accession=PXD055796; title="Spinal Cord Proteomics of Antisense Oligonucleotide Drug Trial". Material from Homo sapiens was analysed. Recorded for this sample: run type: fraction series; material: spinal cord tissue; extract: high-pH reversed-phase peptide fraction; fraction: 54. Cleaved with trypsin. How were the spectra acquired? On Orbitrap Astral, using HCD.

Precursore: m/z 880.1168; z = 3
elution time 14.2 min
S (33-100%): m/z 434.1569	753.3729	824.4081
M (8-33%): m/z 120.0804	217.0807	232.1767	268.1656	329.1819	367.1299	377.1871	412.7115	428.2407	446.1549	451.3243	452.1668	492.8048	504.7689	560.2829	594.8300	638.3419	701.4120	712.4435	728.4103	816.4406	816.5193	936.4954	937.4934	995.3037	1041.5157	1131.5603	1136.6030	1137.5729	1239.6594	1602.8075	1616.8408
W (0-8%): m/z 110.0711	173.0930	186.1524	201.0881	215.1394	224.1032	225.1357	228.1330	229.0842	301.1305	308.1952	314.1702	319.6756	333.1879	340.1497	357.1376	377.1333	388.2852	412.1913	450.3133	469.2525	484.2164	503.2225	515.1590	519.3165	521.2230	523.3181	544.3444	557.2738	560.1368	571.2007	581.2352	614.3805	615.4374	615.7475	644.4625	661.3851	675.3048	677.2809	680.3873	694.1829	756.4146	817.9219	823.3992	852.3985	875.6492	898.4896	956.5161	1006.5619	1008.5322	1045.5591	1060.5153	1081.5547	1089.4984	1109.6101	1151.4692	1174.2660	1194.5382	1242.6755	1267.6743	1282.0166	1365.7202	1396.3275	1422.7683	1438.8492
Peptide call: (tmtpro)-AFDDAIAELDTLNEDSYK(tmtpro) (confidence 99%)
Mods: a TMTpro tag on the N-terminus and a TMTpro tag on K18 | Elemental formula: C104[13C]14H182N22[15N]4O41 | Theoretical neutral mass: 2637.3307 Da | Matched intensity: 30% | Cleavages seen: 11 of 17 | Order not fixed by the main ion series: A1-F2, L9-E14
Peak assignments: imm. F 120.0804, int. IAE 314.1702, int. TLN 329.1819, y1 451.3243, b2 523.3181, y2 614.3805, b3 638.3419, y3 701.4120, b4 753.3729, y4 816.4406, b5 824.4081, b6 937.4934, b7 1008.5322, y6-H2O 1041.5157, b8 1137.5729